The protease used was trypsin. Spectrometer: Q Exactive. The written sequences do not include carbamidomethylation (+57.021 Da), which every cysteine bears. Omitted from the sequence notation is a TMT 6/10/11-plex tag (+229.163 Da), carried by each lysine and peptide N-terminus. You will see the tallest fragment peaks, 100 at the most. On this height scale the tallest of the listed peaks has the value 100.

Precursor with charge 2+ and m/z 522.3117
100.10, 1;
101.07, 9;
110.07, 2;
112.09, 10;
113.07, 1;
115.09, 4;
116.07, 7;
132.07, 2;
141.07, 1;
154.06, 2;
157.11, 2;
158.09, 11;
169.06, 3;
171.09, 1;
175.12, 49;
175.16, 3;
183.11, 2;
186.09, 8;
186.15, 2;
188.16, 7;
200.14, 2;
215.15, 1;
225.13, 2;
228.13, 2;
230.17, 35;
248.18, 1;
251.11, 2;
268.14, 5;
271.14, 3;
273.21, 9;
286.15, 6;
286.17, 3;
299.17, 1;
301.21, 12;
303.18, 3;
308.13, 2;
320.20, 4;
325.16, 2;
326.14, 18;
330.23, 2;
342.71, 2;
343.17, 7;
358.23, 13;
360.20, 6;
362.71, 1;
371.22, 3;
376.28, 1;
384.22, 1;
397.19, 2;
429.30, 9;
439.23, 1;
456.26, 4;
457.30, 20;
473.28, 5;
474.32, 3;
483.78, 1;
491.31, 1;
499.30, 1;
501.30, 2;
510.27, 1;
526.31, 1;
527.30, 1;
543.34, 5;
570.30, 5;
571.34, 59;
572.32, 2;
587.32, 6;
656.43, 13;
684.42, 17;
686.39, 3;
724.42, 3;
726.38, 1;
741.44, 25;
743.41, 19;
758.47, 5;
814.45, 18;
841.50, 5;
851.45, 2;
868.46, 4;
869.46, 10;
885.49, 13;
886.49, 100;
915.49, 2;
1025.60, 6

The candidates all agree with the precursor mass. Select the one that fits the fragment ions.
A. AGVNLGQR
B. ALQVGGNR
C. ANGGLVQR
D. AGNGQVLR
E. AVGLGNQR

Option A. The b and y ion matches total 13 for A, 3 for B, 5 for C, 5 for D and 7 for E.

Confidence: secure, 99%
Marked peaks:
* 101.07 = imm Q
* 112.09 = imm R-NH3
* 157.11 = y1-H2O
* 158.09 = y1-NH3
* 175.12 = y1
* 186.09 = int. GQ
* 200.14 = int. NL-CO
* 228.13 = int. NL
* 230.17 = whole tag
* 271.14 = int. GVN
* 273.21 = a1
* 286.15 = y2-NH3
* 299.17 = int. LGQ
* 301.21 = b1
* 303.18 = y2
* 330.23 = a2
* 343.17 = y3-NH3
* 358.23 = b2
* 360.20 = y3
* 384.22 = int. GVNL
* 429.30 = a3
* 456.26 = y4-NH3
* 457.30 = b3
* 473.28 = y4
* 543.34 = a4
* 570.30 = y5-NH3
* 571.34 = b4
* 587.32 = y5
* 656.43 = a5
* 684.42 = b5
* 686.39 = y6
* 724.42 = b6-NH3
* 726.38 = y7-NH3
* 741.44 = b6
* 743.41 = y7